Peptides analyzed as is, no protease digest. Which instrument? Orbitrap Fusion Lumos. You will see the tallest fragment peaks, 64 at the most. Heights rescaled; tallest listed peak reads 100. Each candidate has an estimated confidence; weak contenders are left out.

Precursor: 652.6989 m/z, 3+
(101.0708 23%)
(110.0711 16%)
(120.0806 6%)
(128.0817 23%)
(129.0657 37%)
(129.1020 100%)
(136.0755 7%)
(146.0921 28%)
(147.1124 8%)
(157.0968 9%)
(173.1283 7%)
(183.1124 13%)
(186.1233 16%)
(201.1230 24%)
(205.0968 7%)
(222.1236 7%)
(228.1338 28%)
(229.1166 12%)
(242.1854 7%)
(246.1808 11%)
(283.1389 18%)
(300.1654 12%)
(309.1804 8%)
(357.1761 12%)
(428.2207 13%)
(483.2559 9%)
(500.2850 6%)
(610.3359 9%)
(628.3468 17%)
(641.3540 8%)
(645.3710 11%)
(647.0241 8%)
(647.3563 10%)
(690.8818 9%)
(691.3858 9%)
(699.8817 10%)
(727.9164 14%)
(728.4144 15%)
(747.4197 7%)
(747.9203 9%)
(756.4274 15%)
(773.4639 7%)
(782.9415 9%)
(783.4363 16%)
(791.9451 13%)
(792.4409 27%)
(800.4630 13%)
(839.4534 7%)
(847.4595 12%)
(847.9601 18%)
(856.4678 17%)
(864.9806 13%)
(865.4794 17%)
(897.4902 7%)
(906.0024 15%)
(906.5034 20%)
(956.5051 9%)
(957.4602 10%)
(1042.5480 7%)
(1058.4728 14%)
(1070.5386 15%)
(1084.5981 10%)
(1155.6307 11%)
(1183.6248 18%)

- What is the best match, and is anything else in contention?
  AGVEAMARNGLLKSINGKQ-(-0.98), confident, 99%

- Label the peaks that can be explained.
  101.07 is a2; 128.08 is y1-H2O; 129.07 is b2; 146.09 is y1; 228.13 is b3; 300.17 is internal NGK; 357.18 is b4; 428.22 is b5; 628.35 is y6-NH3; 645.37 is y6; 647.02 is precursor-NH3 3+; 647.36 is b13-H2O 2+; 690.88 is b14-H2O 2+; 691.39 is b14-H2O 2+ isotope; 699.88 is b14 2+; 747.42 is b15-H2O 2+; 747.92 is b15-NH3 2+; 756.43 is b15 2+; 773.46 is y7; 791.95 is y15-NH3 2+; 800.46 is y15 2+; 856.47 is y16-NH3 2+; 864.98 is y16 2+; 865.48 is y16 2+ isotope; 897.49 is b18-NH3 2+; 906.00 is b18 2+; 906.50 is b18 2+ isotope; 957.46 is b10; 1042.55 is a11; 1070.54 is b11; 1155.63 is a12; 1183.62 is b12

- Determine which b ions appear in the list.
  b2, b3, b4, b5, b10, b11, b12, b14, b15 and b18.

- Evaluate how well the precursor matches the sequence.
  The theoretical value, m/z 652.6984, yields a relative error of +0.7 ppm.

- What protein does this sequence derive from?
  Uncharacterized protein LOC103508462 isoform X1 (LOC103508462, A0A3Q0IWU5), residues 346 to 364 (not unique: other genes encoding it, 1).